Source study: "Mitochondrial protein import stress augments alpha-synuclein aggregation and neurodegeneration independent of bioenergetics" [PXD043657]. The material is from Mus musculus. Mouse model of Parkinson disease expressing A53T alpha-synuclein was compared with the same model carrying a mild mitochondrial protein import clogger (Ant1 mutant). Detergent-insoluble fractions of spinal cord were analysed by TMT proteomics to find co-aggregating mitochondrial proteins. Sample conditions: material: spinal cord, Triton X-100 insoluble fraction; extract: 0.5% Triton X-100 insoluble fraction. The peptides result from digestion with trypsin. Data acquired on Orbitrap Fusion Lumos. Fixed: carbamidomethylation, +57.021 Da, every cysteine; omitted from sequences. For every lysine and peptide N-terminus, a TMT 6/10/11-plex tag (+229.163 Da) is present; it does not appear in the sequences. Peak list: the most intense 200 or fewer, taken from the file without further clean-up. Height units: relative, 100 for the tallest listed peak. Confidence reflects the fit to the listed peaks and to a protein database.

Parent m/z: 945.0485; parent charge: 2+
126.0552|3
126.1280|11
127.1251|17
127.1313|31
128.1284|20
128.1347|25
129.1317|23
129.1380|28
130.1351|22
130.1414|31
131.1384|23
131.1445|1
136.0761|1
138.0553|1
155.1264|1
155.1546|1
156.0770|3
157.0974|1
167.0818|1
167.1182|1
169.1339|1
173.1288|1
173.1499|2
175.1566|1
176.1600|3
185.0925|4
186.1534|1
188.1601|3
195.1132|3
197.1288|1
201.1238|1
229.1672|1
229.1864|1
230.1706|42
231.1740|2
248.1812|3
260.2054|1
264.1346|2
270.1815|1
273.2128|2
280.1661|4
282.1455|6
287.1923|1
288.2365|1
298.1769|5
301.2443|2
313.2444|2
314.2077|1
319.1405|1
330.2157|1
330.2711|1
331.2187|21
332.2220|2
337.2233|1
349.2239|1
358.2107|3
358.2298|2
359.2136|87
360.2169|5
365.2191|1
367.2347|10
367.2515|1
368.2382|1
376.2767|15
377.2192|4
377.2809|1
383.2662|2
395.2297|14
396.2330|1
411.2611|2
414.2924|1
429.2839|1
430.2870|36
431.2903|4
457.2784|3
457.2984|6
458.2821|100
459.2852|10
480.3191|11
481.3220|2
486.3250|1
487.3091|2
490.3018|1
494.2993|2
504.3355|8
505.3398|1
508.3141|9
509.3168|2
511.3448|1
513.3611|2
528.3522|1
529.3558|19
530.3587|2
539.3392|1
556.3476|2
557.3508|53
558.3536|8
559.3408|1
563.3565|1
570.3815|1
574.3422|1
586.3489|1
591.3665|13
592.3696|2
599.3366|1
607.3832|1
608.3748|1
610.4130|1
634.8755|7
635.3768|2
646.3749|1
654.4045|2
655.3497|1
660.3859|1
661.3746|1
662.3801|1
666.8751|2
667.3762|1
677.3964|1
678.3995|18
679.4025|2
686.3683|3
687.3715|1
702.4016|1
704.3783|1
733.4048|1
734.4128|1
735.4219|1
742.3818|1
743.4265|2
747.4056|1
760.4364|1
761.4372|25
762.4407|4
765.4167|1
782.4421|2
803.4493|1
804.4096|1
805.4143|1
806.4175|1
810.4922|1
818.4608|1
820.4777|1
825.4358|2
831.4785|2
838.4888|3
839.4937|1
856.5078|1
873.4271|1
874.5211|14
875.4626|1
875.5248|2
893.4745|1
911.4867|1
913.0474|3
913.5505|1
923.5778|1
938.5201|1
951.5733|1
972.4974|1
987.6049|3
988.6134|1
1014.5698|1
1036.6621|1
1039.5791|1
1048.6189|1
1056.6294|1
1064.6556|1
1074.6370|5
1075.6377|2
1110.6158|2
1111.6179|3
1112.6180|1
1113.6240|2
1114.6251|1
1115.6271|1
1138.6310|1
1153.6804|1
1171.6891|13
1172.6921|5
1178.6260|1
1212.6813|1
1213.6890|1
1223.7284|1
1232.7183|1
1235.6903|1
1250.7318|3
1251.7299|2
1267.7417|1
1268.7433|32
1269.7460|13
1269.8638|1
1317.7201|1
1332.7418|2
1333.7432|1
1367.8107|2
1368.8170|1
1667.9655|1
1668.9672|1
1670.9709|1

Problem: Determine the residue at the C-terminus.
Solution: K (lysine).

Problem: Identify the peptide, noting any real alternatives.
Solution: EVVPPSIIM(ox)SSQK
Conf.: very strong, 99%

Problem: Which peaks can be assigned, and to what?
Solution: tag reporter 126.1280 | tag reporter 127.1251 | tag reporter 127.1313 | tag reporter 128.1284 | tag reporter 128.1347 | tag reporter 129.1317 | tag reporter 129.1380 | tag reporter 130.1351 | tag reporter 130.1414 | tag reporter 131.1384 | tag reporter 131.1445 | internal-PS-CO 157.0974 | internal-PS-H2O 167.0818 | internal-PP-CO 167.1182 | internal-VP-CO 169.1339 | internal-SI-CO 173.1288 | internal-PS 185.0925 | internal-PP 195.1132 | internal-VP 197.1288 | internal-SI 201.1238 | intact tag 230.1706 | intact tag+i 231.1740 | internal-PPS-H2O 264.1346 | internal-PSI-H2O 280.1661 | internal-PPS 282.1455 | internal-PSI 298.1769 | internal-SII 314.2077 | a1 331.2187 | a1+i 332.2220 | b1 359.2136 | b1+i 360.2169 | y1 376.2767 | y1+i 377.2809 | internal-PPSI 395.2297 | internal-PPSI+i 396.2330 | internal-PSII 411.2611 | a2 430.2870 | a2+i 431.2903 | b2 458.2821 | b2+i 459.2852 | y2-H2O 486.3250 | y2-NH3 487.3091 | y2 504.3355 | y2+i 505.3398 | internal-PPSII 508.3141 | internal-PPSII+i 509.3168 | a3 529.3558 | a3+i 530.3587 | b3-H2O 539.3392 | b3 557.3508 | b3+i 558.3536 | y3-NH3 574.3422 | y3 591.3665 | y3+i 592.3696 | y10-CH4SO^2 634.8755 | y10-CH4SO^2+i 635.3768 | b4 654.4045 | internal-PPSIIM(ox) 655.3497 | y4-H2O 660.3859 | y4-NH3 661.3746 | y4-NH3+i 662.3801 | y10^2 666.8751 | y10^2+i 667.3762 | y4 678.3995 | y4+i 679.4025 | y5-CH4SO 761.4372 | y5-CH4SO+i 762.4407 | a6 810.4922 | b6-H2O 820.4777 | y5 825.4358 | b6 838.4888 | b6+i 839.4937 | y6-CH4SO 874.5211 | y6-CH4SO+i 875.5248 | parent-CH4SO^2 913.0474 | parent-CH4SO^2+i 913.5505 | a7 923.5778 | y6 938.5201 | b7 951.5733 | y7-CH4SO 987.6049 | y7-CH4SO+i 988.6134 | a8 1036.6621 | b8 1064.6556 | y8-CH4SO 1074.6370 | y8-CH4SO+i 1075.6377 | y8 1138.6310 | y9-CH4SO 1171.6891 | y9-CH4SO+i 1172.6921 | y9 1235.6903 | y10-CH4SO 1268.7433 | y10-CH4SO+i 1269.7460 | y10 1332.7418 | y10+i 1333.7432 | y11-CH4SO 1367.8107 | y11-CH4SO+i 1368.8170

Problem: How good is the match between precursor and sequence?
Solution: The calculated value is m/z 945.0445, and the resulting error is +4.2 ppm.

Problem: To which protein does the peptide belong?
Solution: NADH dehydrogenase [ubiquinone] 1 alpha subcomplex subunit 7 (Ndufa7, Q9Z1P6), residues 62 to 74.